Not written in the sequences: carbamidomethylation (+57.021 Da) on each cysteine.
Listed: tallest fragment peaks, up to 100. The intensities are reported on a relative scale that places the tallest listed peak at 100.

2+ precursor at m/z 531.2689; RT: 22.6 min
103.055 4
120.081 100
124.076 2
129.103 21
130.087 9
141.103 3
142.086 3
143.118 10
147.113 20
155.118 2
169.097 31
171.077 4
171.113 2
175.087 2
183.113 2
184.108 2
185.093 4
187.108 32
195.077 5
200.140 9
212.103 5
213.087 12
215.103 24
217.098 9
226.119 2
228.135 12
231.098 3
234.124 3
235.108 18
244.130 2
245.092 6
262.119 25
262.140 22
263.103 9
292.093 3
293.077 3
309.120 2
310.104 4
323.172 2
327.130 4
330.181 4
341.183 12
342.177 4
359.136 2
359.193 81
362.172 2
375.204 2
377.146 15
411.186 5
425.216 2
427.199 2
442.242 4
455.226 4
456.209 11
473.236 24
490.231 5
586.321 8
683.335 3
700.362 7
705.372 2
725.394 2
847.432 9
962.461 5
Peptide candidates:
- VDFNINPDK	near certain
Elemental formula: C47H72N12O16
Monoisotopic mass: 1060.5189 Da
Precursor mass error: +4.1 ppm
Intensity explained: 81%
Backbone bonds with an ion: 8 of 8
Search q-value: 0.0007
Observed mass: 1060.523 Da
Labelled peaks: {"120.08": "immonium F", "129.10": "y1-18", "130.09": "y1-17", "147.11": "y1", "184.11": "NP-28 internal", "185.09": "PD-28 internal", "187.11": "a2", "200.14": "NI-28 internal", "212.10": "NP internal", "213.09": "PD internal", "215.10": "b2", "228.14": "NI internal", "234.12": "FN-28 internal", "235.11": "DF-28 internal", "244.13": "y2-18", "262.12": "FN internal", "262.14": "y2", "263.10": "DF internal", "327.13": "NPD internal", "341.18": "y3-18", "342.18": "NIN internal", "359.19": "y3", "362.17": "b3", "375.20": "FNI internal", "377.15": "DFN internal", "455.23": "y4-18", "456.21": "y4-17", "473.24": "y4", "490.23": "DFNI internal", "586.32": "y5", "683.34": "y6-17", "700.36": "y6", "847.43": "y7", "962.46": "y8"}

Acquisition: Peptides were generated by digestion with trypsin. Note that the instrument was Q Exactive.